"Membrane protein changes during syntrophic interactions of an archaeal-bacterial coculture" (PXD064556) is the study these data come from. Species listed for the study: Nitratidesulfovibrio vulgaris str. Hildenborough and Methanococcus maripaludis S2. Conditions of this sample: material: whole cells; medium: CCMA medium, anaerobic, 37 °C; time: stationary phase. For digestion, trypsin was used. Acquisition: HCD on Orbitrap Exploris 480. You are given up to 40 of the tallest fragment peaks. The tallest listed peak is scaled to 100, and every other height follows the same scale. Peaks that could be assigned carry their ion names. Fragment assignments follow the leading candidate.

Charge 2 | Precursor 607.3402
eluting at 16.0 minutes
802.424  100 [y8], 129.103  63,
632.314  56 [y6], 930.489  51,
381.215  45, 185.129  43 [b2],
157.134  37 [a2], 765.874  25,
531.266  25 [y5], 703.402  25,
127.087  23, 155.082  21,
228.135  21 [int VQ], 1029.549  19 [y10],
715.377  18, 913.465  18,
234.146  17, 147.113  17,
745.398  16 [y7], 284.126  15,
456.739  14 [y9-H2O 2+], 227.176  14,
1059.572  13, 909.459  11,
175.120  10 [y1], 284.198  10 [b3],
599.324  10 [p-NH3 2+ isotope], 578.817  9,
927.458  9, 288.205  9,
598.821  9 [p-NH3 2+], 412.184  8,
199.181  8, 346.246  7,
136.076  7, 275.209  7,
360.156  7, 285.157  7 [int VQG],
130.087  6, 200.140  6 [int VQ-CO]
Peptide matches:
  AIVQGITGNQGR	0.99
PTMs: none | Elemental formula: C50H88N18O17 | Calculated monoisotopic mass: 1212.6575 Da | Share of listed intensity explained: 46% | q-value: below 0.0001 | Protein: Succinate--CoA ligase [ADP-forming] subunit alpha (sucD, Q6LYN5) | Residues: 11-22 | Neutral mass: 1212.666 Da